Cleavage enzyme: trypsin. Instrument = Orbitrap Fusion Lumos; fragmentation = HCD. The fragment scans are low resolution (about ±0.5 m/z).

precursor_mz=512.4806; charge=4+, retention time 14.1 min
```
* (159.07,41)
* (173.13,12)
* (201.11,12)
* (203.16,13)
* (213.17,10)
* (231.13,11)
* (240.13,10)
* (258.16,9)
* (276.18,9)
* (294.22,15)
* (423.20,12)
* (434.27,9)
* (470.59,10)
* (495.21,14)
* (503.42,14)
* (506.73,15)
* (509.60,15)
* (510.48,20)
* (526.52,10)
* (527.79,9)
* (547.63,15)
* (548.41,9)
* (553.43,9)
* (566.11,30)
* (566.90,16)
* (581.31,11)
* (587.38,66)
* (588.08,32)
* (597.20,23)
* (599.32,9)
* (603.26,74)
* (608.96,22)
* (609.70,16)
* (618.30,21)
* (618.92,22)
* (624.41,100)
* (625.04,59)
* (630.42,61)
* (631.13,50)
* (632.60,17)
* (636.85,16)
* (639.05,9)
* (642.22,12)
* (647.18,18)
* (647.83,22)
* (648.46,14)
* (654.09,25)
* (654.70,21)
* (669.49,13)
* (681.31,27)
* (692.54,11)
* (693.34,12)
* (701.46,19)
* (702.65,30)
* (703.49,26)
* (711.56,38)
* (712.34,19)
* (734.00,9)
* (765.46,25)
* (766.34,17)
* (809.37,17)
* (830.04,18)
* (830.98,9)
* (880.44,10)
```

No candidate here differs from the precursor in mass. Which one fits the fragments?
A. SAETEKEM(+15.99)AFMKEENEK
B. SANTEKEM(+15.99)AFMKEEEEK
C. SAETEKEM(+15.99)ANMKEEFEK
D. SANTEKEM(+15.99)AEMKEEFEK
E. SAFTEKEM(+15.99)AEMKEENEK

C, sequence SAETEKEM(+15.99)ANMKEEFEK. Matched b and y ions: 14 for A, 9 for B, 17 for C, 10 for D and 12 for E.

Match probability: 0.95
Competing matches: SAETEKEMANM(+15.99)KEEFEK [0.05]
Fragment ions (top candidate):
- b2, 159.07
- y2-H2O, 258.16
- y2, 276.18
- y3, 423.20
- y8^2+, 527.79
- y14^3+, 587.38
- y15^3+, 630.42
- y10^2+, 636.85
- y5, 681.31
- y11^2+, 701.46
- y12^2+, 765.46
- y6, 809.37
- y13^2+, 830.04
- y14^2+, 880.44